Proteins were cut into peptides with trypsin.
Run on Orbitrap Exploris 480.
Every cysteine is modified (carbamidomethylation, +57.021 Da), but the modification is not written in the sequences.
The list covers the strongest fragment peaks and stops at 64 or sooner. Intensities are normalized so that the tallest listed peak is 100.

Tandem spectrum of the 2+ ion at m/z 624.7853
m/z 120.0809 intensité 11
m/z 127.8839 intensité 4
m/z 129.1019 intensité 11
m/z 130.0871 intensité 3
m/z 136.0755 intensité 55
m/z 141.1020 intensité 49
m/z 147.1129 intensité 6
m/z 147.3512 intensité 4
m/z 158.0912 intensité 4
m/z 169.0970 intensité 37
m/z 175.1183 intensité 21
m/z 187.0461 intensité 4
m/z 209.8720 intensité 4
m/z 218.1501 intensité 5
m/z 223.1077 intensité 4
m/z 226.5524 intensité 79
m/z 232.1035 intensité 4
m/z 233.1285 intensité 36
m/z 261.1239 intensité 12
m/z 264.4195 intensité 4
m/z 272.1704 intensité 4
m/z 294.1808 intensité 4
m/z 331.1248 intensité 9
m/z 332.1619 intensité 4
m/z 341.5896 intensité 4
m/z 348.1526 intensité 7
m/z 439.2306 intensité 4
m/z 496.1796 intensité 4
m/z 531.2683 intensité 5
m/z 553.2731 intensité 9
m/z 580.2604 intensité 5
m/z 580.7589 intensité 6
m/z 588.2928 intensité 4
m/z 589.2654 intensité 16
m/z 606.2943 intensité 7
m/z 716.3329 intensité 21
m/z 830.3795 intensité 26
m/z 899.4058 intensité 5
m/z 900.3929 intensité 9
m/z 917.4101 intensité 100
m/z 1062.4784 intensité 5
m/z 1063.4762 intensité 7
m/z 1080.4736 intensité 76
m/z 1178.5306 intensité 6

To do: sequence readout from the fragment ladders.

The 2+ precursor ion, m/z 624.7853, has neutral mass 1247.556 Da.

Series: y; read from: C-terminus; start: water plus a proton (19.018):
y1 175.1183: +156.1005 = R
y3 439.2306: +264.1123 = a gap that may be T + Y (this step gives no order)
y4 553.2731: +114.0425 = N
y5 716.3329: +163.0598 = Y
y6 830.3795: +114.0466 = N
y7 917.4101: +87.0306 = S
y8 1080.4736: +163.0635 = Y
MH+ - last y ion: 168.09 = a gap that may be A + P (this step gives no order)

Reading from the N-terminal end, the b series starts at a proton (1.007):
b2 169.0970: +168.0897 = a gap that may be A + P (this step gives no order)
b3 332.1619: +163.0649 = Y

Together the steps give <168.0897>YSNYN<264.1123>R, with each open stretch written as its mass.

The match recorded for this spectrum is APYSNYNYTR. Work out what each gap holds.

AP weighs 168.090, for the gap of 168.0897.
YT weighs 264.111, for the gap of 264.1123.
Total: 1247.557 Da calculated, 1247.556 Da from the precursor.

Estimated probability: 99%
Peaks accounted for: 917.4101 -> y7, 1080.4736 -> y8, 136.0755 -> imm Y, 141.1020 -> a2, 169.0970 -> b2, 233.1285 -> internal PY-CO, 830.3795 -> y6, 716.3329 -> y5, 175.1183 -> y1, 589.2654 -> y9²⁺, 261.1239 -> internal PY, 553.2731 -> y4, 900.3929 -> y7-NH3, 348.1526 -> internal PYS, 580.7589 -> y9-NH3²⁺, 899.4058 -> y7-H2O, 580.2604 -> y9-H2O²⁺, 158.0912 -> y1-NH3, 332.1619 -> b3, 439.2306 -> y3